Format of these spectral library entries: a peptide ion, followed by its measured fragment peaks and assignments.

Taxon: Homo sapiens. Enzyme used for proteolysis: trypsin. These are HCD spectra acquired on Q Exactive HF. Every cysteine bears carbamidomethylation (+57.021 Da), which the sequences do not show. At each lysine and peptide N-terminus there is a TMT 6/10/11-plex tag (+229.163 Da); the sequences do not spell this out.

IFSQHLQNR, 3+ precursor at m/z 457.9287
110.07	100	Imm-H
112.09	4	Imm-R-NH3
115.09	2	?
116.07	2	?
120.08	21	Imm-F
138.07	1	?
156.08	2	?
157.07	2	?
157.13	1	?
158.09	6	y1-NH3
159.09	3	?
161.14	2	?
166.06	1	?
173.15	2	?
175.12	20	y1
176.08	2	?
176.16	1	?
176.17	2	?
178.13	2	?
181.06	1	?
185.13	10	?
186.15	1	?
188.16	2	?
208.79	3	?
212.10	2	?
213.09	2	?
221.10	7	?
223.16	6	internal-HL-CO
225.10	1	?
225.12	2	?
226.08	2	?
229.17	1	?
230.17	33	tag ion
230.18	7	?
238.08	2	?
242.12	1	?
242.15	3	internal-LQ
243.11	2	internal-QN
248.18	7	?
248.19	2	?
249.10	4	?
251.15	6	internal-HL
255.11	4	?
272.14	10	y2-NH3
288.69	1	?
289.16	5	y2
289.21	1	?
304.16	2	?
304.18	2	?
315.26	14	a1
317.21	5	?
322.15	1	?
322.19	17	?
323.13	2	?
334.19	3	y5^2+
339.18	2	?
342.27	1	?
343.25	30	b1
344.21	1	?
361.20	3	?
366.14	4	?
367.23	2	?
376.28	3	?
382.18	4	?
383.17	2	?
390.22	1	?
399.21	3	y3-H2O
399.23	4	?
400.19	6	y3-NH3
402.30	3	?
417.22	19	y3
421.74	1	b5^2+
430.29	4	?
437.21	1	?
462.33	4	a2
473.33	2	?
487.31	15	?
490.32	25	b2
495.27	2	?
513.28	4	y4-NH3
530.30	32	y4
540.29	2	?
549.36	6	a3
558.39	2	?
559.34	9	b3-H2O
576.37	3	?
577.35	18	b3
586.38	2	?
594.38	15	?
650.34	2	y5-NH3
659.41	3	?
667.36	10	y5
677.42	9	a4
687.40	6	b4-H2O
705.41	15	b4
756.47	2	?
778.39	2	y6-NH3
795.42	1	y6
882.45	2	y7
1029.52	1	y8
Estimated confidence: firm